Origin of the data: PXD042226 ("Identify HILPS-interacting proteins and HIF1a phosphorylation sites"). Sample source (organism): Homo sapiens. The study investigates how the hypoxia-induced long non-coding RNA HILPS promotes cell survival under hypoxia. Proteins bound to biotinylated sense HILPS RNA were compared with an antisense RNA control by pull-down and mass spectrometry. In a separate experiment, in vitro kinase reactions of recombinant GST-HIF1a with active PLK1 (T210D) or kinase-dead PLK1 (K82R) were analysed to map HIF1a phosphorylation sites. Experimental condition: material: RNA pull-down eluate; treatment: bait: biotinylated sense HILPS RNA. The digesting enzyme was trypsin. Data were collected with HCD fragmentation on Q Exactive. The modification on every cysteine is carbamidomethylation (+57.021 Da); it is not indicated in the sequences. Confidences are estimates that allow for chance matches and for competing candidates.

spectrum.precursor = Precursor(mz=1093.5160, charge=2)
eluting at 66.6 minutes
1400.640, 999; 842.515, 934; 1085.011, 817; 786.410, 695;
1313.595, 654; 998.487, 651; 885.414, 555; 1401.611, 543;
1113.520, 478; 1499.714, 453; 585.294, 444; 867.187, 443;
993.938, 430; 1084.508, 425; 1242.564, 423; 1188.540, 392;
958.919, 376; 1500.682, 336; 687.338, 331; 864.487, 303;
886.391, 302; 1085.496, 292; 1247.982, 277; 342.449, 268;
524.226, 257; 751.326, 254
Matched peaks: 1400.640: y13, 1085.011: prec-NH3^2, 786.410: b8, 1313.595: y12, 998.487: y9, 885.414: y8, 1113.520: y10, 1499.714: y14, 585.294: y4, 993.938: y19^2, 1084.508: prec-H2O^2, 1242.564: y11, 1188.540: b12, 687.338: b7
Proposed peptides:
#1 KAATGEEVSAEDLGGADLHCR (confidence 0.90)
Modifications: only the fixed ones
Chemical formula: C88H144N28O35S
Calculated mass: 2185.0070 Da
Error: +4.8 ppm
Intensity explained: 63%
Source protein: Methylcrotonoyl-CoA carboxylase beta chain, mitochondrial (MCCC2, Q9HCC0)
Protein positions: 248-268
Organism: Homo sapiens
Peptide ends: one end was not made by the enzyme
Order not shown by the fragments: K1-A2, A3-E7, G14-D17, L18-R21